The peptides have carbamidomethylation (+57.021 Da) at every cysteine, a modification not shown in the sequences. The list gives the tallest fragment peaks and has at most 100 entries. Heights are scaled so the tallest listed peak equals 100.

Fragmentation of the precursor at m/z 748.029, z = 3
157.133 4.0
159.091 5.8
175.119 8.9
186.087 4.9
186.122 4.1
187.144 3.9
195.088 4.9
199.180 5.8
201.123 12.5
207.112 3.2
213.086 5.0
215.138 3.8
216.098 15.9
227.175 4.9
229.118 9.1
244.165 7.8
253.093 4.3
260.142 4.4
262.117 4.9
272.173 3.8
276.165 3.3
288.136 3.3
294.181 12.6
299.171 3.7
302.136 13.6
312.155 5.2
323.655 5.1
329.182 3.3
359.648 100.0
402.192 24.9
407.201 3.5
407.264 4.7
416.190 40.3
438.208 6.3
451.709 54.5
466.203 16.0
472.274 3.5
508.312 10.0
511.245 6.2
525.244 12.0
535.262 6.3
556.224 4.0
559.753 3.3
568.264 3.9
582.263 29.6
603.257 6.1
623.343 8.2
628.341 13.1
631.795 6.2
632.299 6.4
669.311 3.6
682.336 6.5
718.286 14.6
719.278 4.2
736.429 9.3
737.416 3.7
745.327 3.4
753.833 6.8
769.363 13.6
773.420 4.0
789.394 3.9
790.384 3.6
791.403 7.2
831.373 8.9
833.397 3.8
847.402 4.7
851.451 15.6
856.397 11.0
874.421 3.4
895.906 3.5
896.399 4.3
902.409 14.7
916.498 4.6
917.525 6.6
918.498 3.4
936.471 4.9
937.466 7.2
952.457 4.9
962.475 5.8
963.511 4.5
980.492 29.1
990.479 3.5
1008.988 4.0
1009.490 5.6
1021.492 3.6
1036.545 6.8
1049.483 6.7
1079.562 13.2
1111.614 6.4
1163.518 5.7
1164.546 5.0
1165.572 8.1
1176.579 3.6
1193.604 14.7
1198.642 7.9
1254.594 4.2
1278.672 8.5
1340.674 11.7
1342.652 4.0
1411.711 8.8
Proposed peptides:
* HGDGVHDIAFNVEDIDTIFK (prob. 99%)
Modified residues: none
Formula: C100H148N26O33
Explained intensity: 61%
Bond coverage: 15 of 19
From protein: 4-hydroxyphenylpyruvate dioxygenase (A0A7M7LR21)
Location: 89-108
Taxon: Nasonia vitripennis
Residues the ladder does not order: H1-G2, D3-V5, F19-K20
Peak assignments: b7^2+ = 359.648; b9^2+ = 451.709; b8^2+ = 416.190; b11^2+ = 582.263; y8 = 980.492; b5 = 466.203; y7 = 851.451; b9 = 902.409; y10 = 1193.604; b7 = 718.286; b6^2+ = 302.136; y9 = 1079.562; y2 = 294.181; DI-CO internal = 201.123; b10^2+ = 525.244; y11 = 1340.674; y4 = 508.312; y6 = 736.429; DI internal = 229.118; b8 = 831.373; y12 = 1411.711; y5 = 623.343; b14^2+ = 753.833; b10 = 1049.483; b12^2+ isotope = 632.299; a5 = 438.208; b12^2+ = 631.795; b6 = 603.257; y8-H2O = 962.475; b11 = 1163.518; FN internal = 262.117; b2 = 195.088; y3 = 407.264; HD internal = 253.093; TI-CO internal = 187.144; TI internal = 215.138; y10-NH3 = 1176.579; a9 = 874.421; b14-NH3^2+ = 745.327

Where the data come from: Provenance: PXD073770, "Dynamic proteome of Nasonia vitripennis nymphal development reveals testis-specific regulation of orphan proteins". Sample origin: Nasonia vitripennis. Digestion enzyme: trypsin. Analysis was carried out on Q Exactive HF.